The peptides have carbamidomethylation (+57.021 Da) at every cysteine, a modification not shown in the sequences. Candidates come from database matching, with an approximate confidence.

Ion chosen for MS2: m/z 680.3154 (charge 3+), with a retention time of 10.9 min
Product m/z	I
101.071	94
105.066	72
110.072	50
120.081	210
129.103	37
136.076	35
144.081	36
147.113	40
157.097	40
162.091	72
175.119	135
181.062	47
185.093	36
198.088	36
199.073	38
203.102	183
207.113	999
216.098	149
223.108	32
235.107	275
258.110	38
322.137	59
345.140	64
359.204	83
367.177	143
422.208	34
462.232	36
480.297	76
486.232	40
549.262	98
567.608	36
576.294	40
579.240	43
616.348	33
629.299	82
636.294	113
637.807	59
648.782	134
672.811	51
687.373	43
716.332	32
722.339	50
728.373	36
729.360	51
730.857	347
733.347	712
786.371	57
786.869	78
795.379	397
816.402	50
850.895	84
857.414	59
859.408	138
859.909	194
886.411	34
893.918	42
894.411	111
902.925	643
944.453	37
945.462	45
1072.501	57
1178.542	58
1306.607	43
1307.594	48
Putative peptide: SFSQEVSREQQPSSASER 0.99
Molecular formula: C82H131N27O34
Calculated mass: 2037.9352 Da
Taxon: Homo sapiens
Peaks accounted for: 101.071 = imm Q; 120.081 = imm F; 157.097 = int PS-CO; 175.119 = y1; 185.093 = int PS; 198.088 = int SQ-H2O; 207.113 = a2; 216.098 = int SQ; 223.108 = y4-NH3++; 235.107 = b2; 258.110 = int QE; 322.137 = b3; 345.140 = int SQE; 367.177 = y7++; 462.232 = y4; 486.232 = y9-H2O++; 549.262 = y5; 579.240 = b5; 629.299 = y11-NH3++; 636.294 = y6; 637.807 = y11++; 672.811 = y12-NH3++; 722.339 = y13-NH3++; 730.857 = y13++; 733.347 = y7; 786.371 = y14-H2O++; 786.869 = y14-NH3++; 795.379 = y14++; 850.895 = y15-NH3++; 859.408 = y15++; 859.909 = y15++ isotope; 893.918 = y16-H2O++; 894.411 = y16-NH3++; 902.925 = y16++; 1178.542 = b10; 1306.607 = b11

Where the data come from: Species sampled: Homo sapiens. Sample conditions: method: Q Exactive, LC-MS/MS. Fragmentation: HCD.